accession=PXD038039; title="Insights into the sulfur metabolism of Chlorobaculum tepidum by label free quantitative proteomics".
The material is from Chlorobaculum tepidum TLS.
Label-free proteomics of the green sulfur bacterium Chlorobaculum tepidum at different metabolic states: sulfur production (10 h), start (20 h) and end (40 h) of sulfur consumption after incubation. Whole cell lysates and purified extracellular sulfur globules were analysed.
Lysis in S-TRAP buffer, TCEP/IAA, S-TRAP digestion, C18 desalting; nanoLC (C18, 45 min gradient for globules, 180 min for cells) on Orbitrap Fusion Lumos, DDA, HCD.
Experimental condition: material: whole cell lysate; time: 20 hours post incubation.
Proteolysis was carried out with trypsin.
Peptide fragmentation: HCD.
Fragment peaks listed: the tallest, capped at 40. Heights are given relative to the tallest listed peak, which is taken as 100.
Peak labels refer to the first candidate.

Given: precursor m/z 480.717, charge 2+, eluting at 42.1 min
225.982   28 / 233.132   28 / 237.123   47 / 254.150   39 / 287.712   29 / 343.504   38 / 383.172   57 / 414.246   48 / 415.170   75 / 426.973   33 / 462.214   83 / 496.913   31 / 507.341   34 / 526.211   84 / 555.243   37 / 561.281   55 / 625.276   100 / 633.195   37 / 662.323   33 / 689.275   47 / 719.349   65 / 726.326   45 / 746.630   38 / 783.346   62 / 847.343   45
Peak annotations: 526.211 [y4] | 689.275 [y5] | 847.343 [y7] | 462.214 [y4-64] | 625.276 [y5-64] | 726.326 [y6-64] | 783.346 [y7-64] | 415.170 [y7-18^2+] | 254.150 [b3-18]
Rank 1: LGTYGM(ox)M(ox)R
Probability correct: 90%
Chemical formula: C39H65N11O13S2
Calculated monoisotopic mass: 959.4205 Da
Intensity explained: 48%
Bonds covered: 3 of 7
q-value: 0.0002
Protein: NADH dehydrogenase I, subunit 4 (ndhD, Q8KEB4)
Species: Chlorobaculum tepidum
Residues the ladder does not order: G2-T3, G5-R8